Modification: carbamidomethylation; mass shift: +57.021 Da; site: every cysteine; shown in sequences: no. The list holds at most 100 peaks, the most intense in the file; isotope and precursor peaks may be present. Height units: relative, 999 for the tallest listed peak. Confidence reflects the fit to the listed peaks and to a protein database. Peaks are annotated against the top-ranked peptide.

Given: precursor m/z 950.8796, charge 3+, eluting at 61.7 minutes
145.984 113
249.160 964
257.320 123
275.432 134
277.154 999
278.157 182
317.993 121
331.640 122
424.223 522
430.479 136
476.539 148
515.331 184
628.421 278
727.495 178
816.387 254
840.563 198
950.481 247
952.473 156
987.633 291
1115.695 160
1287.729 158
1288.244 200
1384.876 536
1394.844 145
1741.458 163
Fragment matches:
y(5): 515.331
y(6) +L: 628.421
y(7) +V: 727.495
y(8) +L: 840.563
y(9) +F: 987.633
y(10) +Q: 1115.695
y(13) +GVL: 1384.876
y(24)^2+: 1287.729
b(2) +YI: 277.154
b(3) +F: 424.223
a(2): 249.160
b(2) isotope: 278.157
Candidate sequences:
1. YIFVKSAGSRIEDGVLQFLVLLVAGR 90%
Calculated mass: 2849.6167 Da
Mass error: +0.1 ppm
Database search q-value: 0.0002
Measured neutral mass: 2849.617 Da

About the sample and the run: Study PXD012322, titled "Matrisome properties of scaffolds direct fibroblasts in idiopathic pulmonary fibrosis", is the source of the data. The sample comes from Homo sapiens. Recorded for this sample: clinical group: healthy. The peptides result from digestion with trypsin. Acquired on Q Exactive with HCD.